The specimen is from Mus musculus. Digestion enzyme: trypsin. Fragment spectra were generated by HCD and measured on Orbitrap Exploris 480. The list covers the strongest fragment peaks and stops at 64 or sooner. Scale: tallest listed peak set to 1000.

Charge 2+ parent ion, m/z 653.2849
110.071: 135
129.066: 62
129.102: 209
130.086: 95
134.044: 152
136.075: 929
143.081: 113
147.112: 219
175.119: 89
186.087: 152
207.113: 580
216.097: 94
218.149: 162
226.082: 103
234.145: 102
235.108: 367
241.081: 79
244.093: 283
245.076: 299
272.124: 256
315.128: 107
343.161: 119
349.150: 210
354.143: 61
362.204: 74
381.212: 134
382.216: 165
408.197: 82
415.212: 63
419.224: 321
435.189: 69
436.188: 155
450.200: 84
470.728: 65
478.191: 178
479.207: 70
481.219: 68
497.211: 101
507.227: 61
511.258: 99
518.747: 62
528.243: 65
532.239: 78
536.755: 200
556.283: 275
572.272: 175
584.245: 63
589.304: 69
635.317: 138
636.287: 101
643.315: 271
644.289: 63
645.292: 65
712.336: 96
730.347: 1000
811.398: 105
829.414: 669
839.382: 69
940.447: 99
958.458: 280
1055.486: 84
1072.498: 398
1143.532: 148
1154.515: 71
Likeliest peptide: QC[Carbamidomethyl]TFENQNHK, 0.60 / QGYPEGYYNSK, 0.05 / something unlisted, 0.35
The evidence is split between these peptides.
Observed mass: 1304.555 Da
Ion assignments (first sequence): 110.07 [H immonium]; 129.10 [y1-H2O]; 130.09 [y1-NH3]; 147.11 [y1]; 450.20 [y7-NH3^2]; 644.29 [precursor-H2O^2]
Further peaks fit a co-eluting peptide: YANEVSSHGGASK (2+), giving 234.15 [y2]; 235.11 [b2]; 349.15 [b3]; 362.20 [y4]; 419.22 [y5]; 478.19 [b4]; 556.28 [y6]; 643.32 [y7]; 730.35 [y8]; 829.41 [y9]; 958.46 [y10]; 1072.50 [y11]; 1143.53 [y12]